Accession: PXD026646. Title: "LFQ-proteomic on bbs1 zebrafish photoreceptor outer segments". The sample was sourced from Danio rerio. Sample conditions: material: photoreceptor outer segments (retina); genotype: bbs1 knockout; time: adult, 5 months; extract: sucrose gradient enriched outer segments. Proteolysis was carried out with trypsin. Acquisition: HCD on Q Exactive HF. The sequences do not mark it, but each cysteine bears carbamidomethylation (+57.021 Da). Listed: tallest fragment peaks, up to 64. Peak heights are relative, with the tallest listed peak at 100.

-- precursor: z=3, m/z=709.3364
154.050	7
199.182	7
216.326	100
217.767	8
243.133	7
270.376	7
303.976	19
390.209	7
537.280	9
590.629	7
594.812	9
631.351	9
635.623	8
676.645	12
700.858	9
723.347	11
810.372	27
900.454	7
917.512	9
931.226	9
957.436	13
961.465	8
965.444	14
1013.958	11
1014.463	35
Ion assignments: y(3) +QSR = 390.209, y(4) +F = 537.280, y(6) +GE = 723.347, y(7) +S = 810.372, y(8) +F = 957.436, y(9) +G = 1014.463, y(17)^2+ = 965.444, y(18)^2+ +P = 1013.958
Best hit: VPDGKPENQFGFSGEFQSR
Confidence: high
Chemical formula: C94H136N26O31; Monoisotopic mass: 2124.9865 Da; Precursor mass error: +0.4 ppm; Cleavages seen: 8 of 18; Species: Danio rerio; Observed mass: 2124.987 Da; Residues whose order the peaks leave open: D3-F10, G14-E15, Q17-R19